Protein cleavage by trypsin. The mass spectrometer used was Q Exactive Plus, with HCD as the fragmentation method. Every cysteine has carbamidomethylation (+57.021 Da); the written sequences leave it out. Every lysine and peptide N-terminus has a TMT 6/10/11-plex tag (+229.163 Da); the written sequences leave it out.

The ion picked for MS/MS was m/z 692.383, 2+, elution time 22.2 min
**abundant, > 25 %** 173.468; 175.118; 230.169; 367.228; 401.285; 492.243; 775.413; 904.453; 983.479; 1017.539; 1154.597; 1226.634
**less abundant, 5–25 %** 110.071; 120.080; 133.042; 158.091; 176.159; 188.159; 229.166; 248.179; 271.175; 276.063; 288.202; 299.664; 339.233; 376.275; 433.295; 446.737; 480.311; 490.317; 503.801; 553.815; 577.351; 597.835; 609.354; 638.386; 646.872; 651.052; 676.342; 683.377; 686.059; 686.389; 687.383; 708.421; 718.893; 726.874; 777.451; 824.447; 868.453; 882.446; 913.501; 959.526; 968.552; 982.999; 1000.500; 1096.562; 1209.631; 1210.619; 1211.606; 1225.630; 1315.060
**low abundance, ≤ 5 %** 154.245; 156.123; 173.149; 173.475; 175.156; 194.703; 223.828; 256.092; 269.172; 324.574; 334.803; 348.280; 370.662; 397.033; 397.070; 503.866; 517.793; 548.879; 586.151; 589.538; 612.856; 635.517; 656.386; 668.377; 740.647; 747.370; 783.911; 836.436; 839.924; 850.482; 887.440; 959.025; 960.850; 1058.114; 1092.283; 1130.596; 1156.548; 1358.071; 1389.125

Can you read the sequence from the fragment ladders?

A precursor at m/z 692.383 with charge 2+ means a neutral mass of 1382.751 Da.

y ions, from the C-terminus, starting at water plus a proton (19.018):
y1 175.118: +156.100 = R
y2 288.202: +113.084 = L/I
y3 401.285: +113.083 = L/I
y5 676.342: +275.057 = a gap that may be C(+57.02) + D (this step gives no order)
y6 775.413: +99.071 = V
y7 904.453: +129.040 = E
y8 1017.539: +113.086 = L/I
Gap between the last y ion and the whole peptide (MH+): 366.22 = H with the terminal +229.16

b series, N-terminal residue first, counted from a proton (1.007):
b1 367.228: +366.221 = H with the terminal +229.16
b2 480.311: +113.083 = L/I
b3 609.354: +129.043 = E
b4 708.421: +99.067 = V
b5 868.453: +160.032 = C(+57.02)
b6 983.479: +115.026 = D
b7 1096.562: +113.083 = L/I
Subtract the last b ion from the whole peptide (MH+, less water): 269.19 = a gap that may be L/I + R (this step gives no order)

Peptide matched to the spectrum: HLEVCDILR, computed mass 1382.754 Da. Caveat: nothing in these steps tells L from I.

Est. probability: 0.99
Labelled peaks: {"y1": 175.118, "y2": 288.202, "y3": 401.285, "y5": 676.342, "y6": 775.413, "y7": 904.453, "y8": 1017.539, "b1": 367.228, "b2": 480.311, "b3": 609.354, "b4": 708.421, "b5": 868.453, "b6": 983.479, "b6++": 492.243, "b7": 1096.562, "y1-NH3": 158.091, "y2-NH3": 271.175, "a1": 339.233, "prec-H2O++": 683.377, "internal CD": 276.063, "imm(H)": 110.071, "imm(C(cam))": 133.042, "intact tag": 230.169}